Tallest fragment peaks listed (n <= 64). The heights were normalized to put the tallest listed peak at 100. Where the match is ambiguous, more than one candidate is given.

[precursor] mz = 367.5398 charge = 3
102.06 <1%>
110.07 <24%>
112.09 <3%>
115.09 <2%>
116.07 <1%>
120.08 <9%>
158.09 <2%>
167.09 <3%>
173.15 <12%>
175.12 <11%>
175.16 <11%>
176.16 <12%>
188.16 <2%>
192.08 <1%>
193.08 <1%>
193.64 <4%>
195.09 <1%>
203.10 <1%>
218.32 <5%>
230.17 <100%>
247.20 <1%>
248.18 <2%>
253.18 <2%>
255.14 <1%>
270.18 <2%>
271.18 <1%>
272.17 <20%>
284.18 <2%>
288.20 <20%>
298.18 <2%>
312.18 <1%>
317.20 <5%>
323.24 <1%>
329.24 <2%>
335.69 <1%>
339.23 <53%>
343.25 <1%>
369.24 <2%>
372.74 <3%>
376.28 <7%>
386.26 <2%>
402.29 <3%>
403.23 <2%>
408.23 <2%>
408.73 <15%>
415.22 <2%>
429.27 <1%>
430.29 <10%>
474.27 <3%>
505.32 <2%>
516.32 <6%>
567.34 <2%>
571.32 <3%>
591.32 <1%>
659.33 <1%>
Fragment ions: 175.12 (y1 +R) | 272.17 (y2 +P) | 317.20 (b1 +(+229.16)-S) | 430.29 (b2 +L) | 567.34 (b3 +H) | 284.18 (b3++) | 415.22 (b5++ +FD) | 158.09 (y1-NH3) | 255.14 (y2-NH3) | 402.29 (a2) | 110.07 (immonium H) | 112.09 (immonium R-NH3) | 120.08 (immonium F) | 230.17 (cleaved tag)
Proposed peptide: (+229.16)-SLHFDPR
Estimated confidence: moderate
Alternatives: (+229.16)-SGSRPDPR [very low]
Another sequence also explains some of the peaks.
Precursor neutral mass: 1099.598 Da

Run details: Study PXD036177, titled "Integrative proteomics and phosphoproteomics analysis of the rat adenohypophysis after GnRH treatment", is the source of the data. The biological source of the sample is Rattus norvegicus. Experimental condition: material: adenohypophysis; multiplexed conditions: negative control and GnRH (gonadorelin) treated. The peptides come from proteins digested with trypsin. The measurements used Q Exactive HF as the mass spectrometer and HCD for fragmentation.